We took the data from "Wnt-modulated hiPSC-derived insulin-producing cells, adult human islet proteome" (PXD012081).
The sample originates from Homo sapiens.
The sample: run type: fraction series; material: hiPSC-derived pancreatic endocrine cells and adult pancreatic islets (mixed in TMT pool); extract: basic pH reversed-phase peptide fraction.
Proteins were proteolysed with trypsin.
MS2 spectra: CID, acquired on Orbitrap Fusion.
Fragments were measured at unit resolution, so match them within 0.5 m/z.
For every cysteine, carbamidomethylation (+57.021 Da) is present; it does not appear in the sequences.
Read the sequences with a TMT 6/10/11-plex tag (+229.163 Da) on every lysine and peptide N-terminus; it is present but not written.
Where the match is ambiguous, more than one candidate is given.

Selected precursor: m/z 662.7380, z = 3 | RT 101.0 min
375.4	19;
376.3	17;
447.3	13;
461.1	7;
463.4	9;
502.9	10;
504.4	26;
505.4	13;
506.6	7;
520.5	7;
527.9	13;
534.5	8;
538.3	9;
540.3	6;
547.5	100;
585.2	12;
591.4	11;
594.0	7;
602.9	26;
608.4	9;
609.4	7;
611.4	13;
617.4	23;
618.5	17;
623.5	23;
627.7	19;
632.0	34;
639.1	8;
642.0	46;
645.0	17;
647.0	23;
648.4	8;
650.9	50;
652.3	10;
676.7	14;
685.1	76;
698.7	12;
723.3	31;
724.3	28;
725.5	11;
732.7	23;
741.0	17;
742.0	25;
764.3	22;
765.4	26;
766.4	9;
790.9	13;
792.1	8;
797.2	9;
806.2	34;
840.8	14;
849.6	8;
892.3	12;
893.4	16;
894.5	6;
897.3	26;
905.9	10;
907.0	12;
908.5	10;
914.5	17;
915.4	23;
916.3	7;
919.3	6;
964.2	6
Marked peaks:
463.4 → y2
591.4 → y3
585.2 → b6 2+
642.0 → b7 2+
698.7 → b8 2+
806.2 → b10 2+
Peptide: GKLYFTNLQSK
ID confidence: fairly confident, 90%
Monoisotopic mass: 1985.1918 Da | Mass error: +0.2 ppm | Explained intensity: 11% | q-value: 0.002 | Organism: Homo sapiens